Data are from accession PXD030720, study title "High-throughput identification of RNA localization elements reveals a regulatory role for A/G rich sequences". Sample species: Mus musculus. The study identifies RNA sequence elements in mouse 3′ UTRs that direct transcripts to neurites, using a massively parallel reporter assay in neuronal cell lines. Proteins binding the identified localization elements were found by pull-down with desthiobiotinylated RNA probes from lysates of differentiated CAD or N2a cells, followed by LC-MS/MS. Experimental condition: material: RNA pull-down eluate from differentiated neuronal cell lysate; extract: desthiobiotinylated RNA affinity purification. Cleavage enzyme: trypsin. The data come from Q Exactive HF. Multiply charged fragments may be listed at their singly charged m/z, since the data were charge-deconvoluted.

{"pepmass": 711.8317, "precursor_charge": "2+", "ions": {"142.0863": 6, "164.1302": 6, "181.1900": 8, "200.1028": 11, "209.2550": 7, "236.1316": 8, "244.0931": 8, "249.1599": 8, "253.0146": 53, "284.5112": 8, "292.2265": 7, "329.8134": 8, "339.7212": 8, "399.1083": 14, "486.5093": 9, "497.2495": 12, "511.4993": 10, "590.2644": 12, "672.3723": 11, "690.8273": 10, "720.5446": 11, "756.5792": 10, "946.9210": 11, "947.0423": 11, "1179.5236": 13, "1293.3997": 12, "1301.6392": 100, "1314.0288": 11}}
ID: GPERGHQAMSQQP
Assignment confidence: fairly high, 90%
Modifications: none
Precursor error: +1.3 ppm
Share of listed intensity explained: 9%
Cleavages seen: 3 of 12
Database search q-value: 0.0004
Stretches of unproven order: G1-G5, H6-A8, M9-Q11, Q12-P13
Assigned peaks: 497.25 -> b5; 590.26 -> y5; 1179.52 -> b11